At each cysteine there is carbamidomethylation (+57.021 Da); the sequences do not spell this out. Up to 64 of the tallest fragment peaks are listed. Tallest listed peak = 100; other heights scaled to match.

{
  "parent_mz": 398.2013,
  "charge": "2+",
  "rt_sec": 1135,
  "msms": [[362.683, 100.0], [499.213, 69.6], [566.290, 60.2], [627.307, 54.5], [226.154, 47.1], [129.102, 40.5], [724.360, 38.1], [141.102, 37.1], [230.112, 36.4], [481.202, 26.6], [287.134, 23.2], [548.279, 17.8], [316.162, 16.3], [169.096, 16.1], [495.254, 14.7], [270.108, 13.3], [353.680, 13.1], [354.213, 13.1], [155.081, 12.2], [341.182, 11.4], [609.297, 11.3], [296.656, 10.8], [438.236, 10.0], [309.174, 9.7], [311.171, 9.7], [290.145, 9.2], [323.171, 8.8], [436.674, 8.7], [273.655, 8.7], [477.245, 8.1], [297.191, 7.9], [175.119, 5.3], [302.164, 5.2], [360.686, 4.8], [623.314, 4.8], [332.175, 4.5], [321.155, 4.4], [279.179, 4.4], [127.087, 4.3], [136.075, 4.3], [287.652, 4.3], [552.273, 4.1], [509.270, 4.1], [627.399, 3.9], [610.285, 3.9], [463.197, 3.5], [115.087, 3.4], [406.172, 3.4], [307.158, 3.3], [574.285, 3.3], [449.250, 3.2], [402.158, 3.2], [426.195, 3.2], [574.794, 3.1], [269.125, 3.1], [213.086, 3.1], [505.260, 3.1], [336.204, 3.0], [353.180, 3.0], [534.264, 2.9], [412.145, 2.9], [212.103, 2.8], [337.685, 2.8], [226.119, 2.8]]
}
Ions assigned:
230.112: y3
287.134: y4
402.158: y5
499.213: y6
627.307: y7
724.360: y8
362.683: y8 2+
169.096: b2
297.191: b3
509.270: b5
566.290: b6
332.175: b7 2+
360.686: b8 2+
212.103: y3-H2O
269.125: y4-H2O
481.202: y6-H2O
609.297: y7-H2O
610.285: y7-NH3
353.680: y8-H2O 2+
279.179: b3-H2O
548.279: b6-H2O
323.171: b7-H2O 2+
141.102: a2
127.087: int(GP-CO)
155.081: int(GP)
213.086: int(PD)
226.154: int(PK)
270.108: int(PDG)
341.182: int(KPD)
438.236: int(PKPD)
495.254: int(PKPDG)
Proposed peptides:
1. APKPDGPGG, probability 0.99
PTMs: none | Molecular formula: C34H54N10O12 | Calculated monoisotopic mass: 794.3923 Da | Precursor mass error: -5.3 ppm | Intensity explained: 75% | Bonds covered: 8 of 8 | Source protein: RNA-binding protein FUS (FUS, P35637) | Organism: Homo sapiens | Residues whose order the peaks leave open: none

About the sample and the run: The material is from Homo sapiens. The peptide ions were fragmented by HCD.